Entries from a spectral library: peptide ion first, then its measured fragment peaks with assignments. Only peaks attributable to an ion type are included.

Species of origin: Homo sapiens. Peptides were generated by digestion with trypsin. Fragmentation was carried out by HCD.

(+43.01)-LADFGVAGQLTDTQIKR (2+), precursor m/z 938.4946
> 215.1389,"100" "internal LT"
> 1230.6755,"92" "y11"
> 343.1607,"90" "b3"
> 1159.6414,"77" "y10"
> 129.1026,"54" "a1"
> 157.0970,"52" "b1"
> 547.2501,"47" "b5"
> 645.4045,"42" "y5"
> 1386.7683,"42" "y13"
> 490.2290,"39" "b4"
> 175.1185,"30" "y1"
> 974.5621,"28" "y8"
> 228.1339,"26" "b2"
> 320.1223,"18" "internal DFG"
> 391.1619,"11" "internal ADFG"
> 462.2356,"10" "a4"
> 242.1483,"9" "internal QL"
> 1329.7491,"9" "y12"
> 760.4378,"8" "y6"
> 205.0961,"7" "internal FG"
P(correct): 90%

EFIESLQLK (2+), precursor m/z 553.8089
> 717.4134,"100" "y6"
> 588.3708,"70" "y5"
> 249.1232,"65" "a2"
> 830.4968,"45" "y7"
> 277.1183,"27" "b2"
> 699.4026,"22" "y6-H2O"
> 120.0809,"21" "Imm-F"
> 243.1334,"20" "internal IE"
> 260.1969,"19" "y2"
> 259.1077,"16" "b2-H2O"
> 147.1126,"15" "y1"
> 501.3396,"13" "y4"
> 372.1912,"13" "b3-H2O"
> 329.1817,"11" "internal SLQ"
> 388.2552,"10" "y3"
> 215.1391,"10" "internal IE-CO"
> 371.2281,"9" "y3-NH3"
> 242.1501,"8" "internal LQ"
> 312.1538,"7" "internal IES-H2O"
> 370.2451,"7" "y3-H2O"
> 129.1022,"6" "y1-H2O"
> 458.2219,"6" "internal ESLQ"
> 330.1641,"6" "internal IES"
> 130.0862,"6" "y1-NH3"
> 102.0552,"5" "a1"
> 101.0713,"5" "Imm-Q"
> 201.1228,"4" "internal SL"
> 406.7456,"4" "y7-H2O++"
> 442.2670,"3" "internal SLQL"
> 173.1282,"3" "internal SL-CO"
P(correct): 99%

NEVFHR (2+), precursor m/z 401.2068
> 459.2520,"100" "y3"
> 558.3222,"86" "y4"
> 175.1211,"47" "y1"
> 216.1008,"45" "a2"
> 244.0957,"44" "b2"
> 312.1819,"31" "y2"
> 226.0850,"23" "b2-H2O"
> 687.3705,"11" "y5"
> 343.1659,"11" "b3"
> 120.0827,"11" "Imm-F"
> 110.0732,"10" "Imm-H"
> 295.1551,"7" "y2-NH3"
> 285.1373,"6" "internal FH"
> 442.2248,"5" "y3-NH3"
> 335.1822,"5" "y5-H2O++"
> 669.3572,"5" "y5-H2O"
> 158.0945,"3" "y1-NH3"
P(correct): 99%

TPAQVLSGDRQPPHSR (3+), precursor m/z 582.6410
> 774.4049,"100" "y14++"
> 674.8584,"76" "y12++"
> 738.8866,"71" "y13++"
> 549.2922,"62" "y15+++ M+1"
> 625.3257,"53" "y11++"
> 548.9565,"40" "y15+++"
> 568.7842,"30" "y10++"
> 171.1125,"19" "a2"
> 822.9290,"18" "y15++"
> 199.1078,"17" "b2"
> 297.1559,"16" "internal PAQ"
> 439.2417,"14" "y7++"
> 398.2030,"14" "b4"
> 730.3747,"12" "y13-NH3++"
> 593.3206,"12" "y5"
> 175.1191,"8" "y1"
> 576.9694,"8" "prec-NH3+++"
> 525.2660,"5" "y9++"
> 729.8872,"5" "y13-H2O++"
> 270.1445,"4" "b3"
> 496.2607,"4" "y4"
> 252.1326,"4" "b3-H2O"
P(correct): 99%